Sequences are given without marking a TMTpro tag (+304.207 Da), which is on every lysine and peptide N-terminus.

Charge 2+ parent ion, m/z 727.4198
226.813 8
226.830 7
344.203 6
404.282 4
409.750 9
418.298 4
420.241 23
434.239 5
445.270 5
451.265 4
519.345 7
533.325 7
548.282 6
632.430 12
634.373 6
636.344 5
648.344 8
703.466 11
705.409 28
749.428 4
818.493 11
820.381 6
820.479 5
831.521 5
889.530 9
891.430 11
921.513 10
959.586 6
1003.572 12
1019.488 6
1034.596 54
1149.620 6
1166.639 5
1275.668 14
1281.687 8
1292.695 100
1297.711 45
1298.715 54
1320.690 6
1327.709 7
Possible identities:
1) DITALANYLR (prob. 99%)
Mods: only the fixed ones
Chemical formula: C59[13C]7H109N15[15N]2O19
Precursor error: -0.7 ppm
Matched intensity: 34%
Bonds covered: 8 of 9
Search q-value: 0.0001
Organism: Bdellovibrio bacteriovorus
Neutral mass: 1452.825 Da
Identified fragments: 420.241 [b1], 434.239 [y3-NH3], 451.265 [y3], 533.325 [b2], 548.282 [y4-NH3], 634.373 [b3], 636.344 [y5], 705.409 [b4], 749.428 [y6], 818.493 [b5], 889.530 [b6], 921.513 [y8], 1003.572 [b7], 1034.596 [y9], 1166.639 [b8]

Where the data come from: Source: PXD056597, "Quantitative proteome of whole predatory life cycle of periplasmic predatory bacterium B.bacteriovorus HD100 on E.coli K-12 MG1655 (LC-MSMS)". The sample under study is from Bdellovibrio bacteriovorus HD100. The proteins had been digested by trypsin. Recorded on Orbitrap Fusion Lumos.